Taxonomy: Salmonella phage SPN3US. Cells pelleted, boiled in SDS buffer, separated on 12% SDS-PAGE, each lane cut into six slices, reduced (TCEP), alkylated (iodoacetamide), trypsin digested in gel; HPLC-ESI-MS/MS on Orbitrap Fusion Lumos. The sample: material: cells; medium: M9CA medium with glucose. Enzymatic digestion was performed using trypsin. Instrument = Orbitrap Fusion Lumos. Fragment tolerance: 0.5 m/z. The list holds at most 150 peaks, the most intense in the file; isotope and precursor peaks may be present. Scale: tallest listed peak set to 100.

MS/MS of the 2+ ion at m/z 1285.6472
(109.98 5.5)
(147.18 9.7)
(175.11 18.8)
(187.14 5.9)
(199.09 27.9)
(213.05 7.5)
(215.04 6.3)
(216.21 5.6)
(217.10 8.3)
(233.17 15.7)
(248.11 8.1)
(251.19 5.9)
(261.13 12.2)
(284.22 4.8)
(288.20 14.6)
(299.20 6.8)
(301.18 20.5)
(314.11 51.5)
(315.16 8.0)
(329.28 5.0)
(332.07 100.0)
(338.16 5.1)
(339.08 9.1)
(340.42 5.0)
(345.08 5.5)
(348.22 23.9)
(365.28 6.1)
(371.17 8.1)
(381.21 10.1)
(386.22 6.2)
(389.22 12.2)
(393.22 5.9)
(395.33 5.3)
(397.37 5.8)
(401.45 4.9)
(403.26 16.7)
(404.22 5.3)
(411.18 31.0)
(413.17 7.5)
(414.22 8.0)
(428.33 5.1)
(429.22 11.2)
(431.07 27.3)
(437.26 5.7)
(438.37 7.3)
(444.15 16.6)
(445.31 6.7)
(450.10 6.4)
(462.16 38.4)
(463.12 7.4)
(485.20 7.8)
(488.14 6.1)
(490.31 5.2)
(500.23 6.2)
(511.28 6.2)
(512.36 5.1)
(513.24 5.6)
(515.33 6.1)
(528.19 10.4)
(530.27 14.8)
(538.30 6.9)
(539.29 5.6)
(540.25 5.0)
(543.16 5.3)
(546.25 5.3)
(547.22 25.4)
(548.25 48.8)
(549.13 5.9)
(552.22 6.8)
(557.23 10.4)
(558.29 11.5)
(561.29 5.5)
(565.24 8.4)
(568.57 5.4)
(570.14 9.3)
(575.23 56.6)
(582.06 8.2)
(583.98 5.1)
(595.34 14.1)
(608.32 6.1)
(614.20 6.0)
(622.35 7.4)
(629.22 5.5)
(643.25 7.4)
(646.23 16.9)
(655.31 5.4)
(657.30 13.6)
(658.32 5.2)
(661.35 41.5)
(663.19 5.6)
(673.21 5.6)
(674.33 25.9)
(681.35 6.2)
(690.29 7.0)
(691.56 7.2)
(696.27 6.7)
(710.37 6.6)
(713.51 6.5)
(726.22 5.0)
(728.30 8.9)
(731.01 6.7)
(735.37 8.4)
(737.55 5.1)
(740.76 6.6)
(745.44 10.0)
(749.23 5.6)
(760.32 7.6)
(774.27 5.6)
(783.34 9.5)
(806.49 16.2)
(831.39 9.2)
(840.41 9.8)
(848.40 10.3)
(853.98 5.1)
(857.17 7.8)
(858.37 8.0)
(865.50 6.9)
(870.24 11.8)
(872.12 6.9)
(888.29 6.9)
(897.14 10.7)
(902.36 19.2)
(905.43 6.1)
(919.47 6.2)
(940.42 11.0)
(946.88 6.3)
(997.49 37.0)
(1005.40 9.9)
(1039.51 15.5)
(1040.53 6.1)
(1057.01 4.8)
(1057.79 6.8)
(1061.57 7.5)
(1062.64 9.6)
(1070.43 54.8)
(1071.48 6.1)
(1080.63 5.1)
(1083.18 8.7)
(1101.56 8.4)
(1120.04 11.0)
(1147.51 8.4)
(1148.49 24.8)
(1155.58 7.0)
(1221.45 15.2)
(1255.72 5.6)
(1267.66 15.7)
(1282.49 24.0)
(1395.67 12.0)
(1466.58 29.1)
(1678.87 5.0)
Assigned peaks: y1 147.18 | y2 248.11 | y3 411.18 | y4 548.25 | y5 661.35 | y7 831.39 | y8 902.36 | y9 1039.51 | y11 1282.49 | y12 1395.67 | y13 1466.58 | y14(2+) 783.34 | y15 1678.87 | y15(2+) 840.41 | y17(2+) 940.42 | y19(2+) 1070.43 | y20(2+) 1120.04 | b2 217.10 | b3 332.07 | b4 431.07 | b5 528.19 | b9 1005.40 | y3-H2O 393.22 | y4-H2O 530.27 | y5-H2O 643.25 | b2-H2O 199.09 | b3-H2O 314.11 | b4-H2O 413.17 | b6-H2O 673.21 | a5 500.23 | a6 663.19 | a11 1147.51 | imm(H) 109.98 | y4 isotope 549.13 | y9 isotope 1040.53
Peptide: DTDVPYSNIVALNEHAAVLHYTK
Confidence in the match: secure
Chemical formula: C115H176N30O37 | Monoisotopic mass: 2569.2813 Da | Error: -0.6 ppm | Matched intensity: 38% | Bond coverage: 18 of 22 | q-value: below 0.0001 | Residues whose order the peaks leave open: D1-T2, S7-N8, N13-E14, A17-V18